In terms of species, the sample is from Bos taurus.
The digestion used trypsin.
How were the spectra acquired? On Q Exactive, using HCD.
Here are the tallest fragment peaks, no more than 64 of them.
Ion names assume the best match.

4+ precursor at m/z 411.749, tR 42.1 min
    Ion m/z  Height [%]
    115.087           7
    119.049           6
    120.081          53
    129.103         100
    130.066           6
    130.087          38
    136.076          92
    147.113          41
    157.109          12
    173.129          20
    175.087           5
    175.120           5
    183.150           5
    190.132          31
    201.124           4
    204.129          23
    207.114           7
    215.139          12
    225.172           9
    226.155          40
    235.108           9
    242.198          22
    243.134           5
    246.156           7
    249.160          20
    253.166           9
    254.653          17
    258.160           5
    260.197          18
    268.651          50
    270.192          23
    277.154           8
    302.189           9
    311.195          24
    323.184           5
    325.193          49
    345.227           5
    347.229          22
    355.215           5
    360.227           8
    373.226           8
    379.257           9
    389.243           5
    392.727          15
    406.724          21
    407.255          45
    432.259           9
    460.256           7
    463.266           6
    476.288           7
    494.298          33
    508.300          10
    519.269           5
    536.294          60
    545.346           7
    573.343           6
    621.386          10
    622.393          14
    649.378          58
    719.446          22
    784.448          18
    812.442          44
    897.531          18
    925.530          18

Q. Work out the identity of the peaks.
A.
147.113	y1+ +K
260.197	y2+ +I
347.229	y3+ +S
494.298	y4+ +F
622.393	y5+ +K
719.446	y6+ +P
360.227	y6++
270.192	b2+ +RI
407.255	b3+ +H
204.129	b3++
536.294	b4+ +E
268.651	b4++
649.378	b5+ +L
325.193	b5++
812.442	b6+ +Y
406.724	b6++
925.530	b7+ +L
463.266	b7++
129.103	y1-H2O+
130.087	y1-NH3+
476.288	y4-H2O+
253.166	b2-NH3+
389.243	b3-H2O+
519.269	b4-NH3+
242.198	a2+
379.257	a3+
508.300	a4+
621.386	a5+
784.448	a6+
897.531	a7+
173.129	internal SI-CO
201.124	internal SI
207.114	internal FS-CO
215.139	internal EL-CO
226.155	internal PK
235.108	internal FS
243.134	internal EL
249.160	internal LY-CO
277.154	internal LY
373.226	internal PKF
460.256	internal PKFS
573.343	internal PKFSI
120.081	immonium F
136.076	immonium Y

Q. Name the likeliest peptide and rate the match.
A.
- RIHELYLPKFSIK, probability 99%

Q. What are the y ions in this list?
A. y1, y2, y3, y4, y5 and y6.

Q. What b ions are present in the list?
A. b2, b3, b4, b5, b6 and b7.

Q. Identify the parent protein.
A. Serpin A3-1 (SERPINA3-1, Q9TTE1), residues 300 to 312; number of other genes with the same peptide: 8.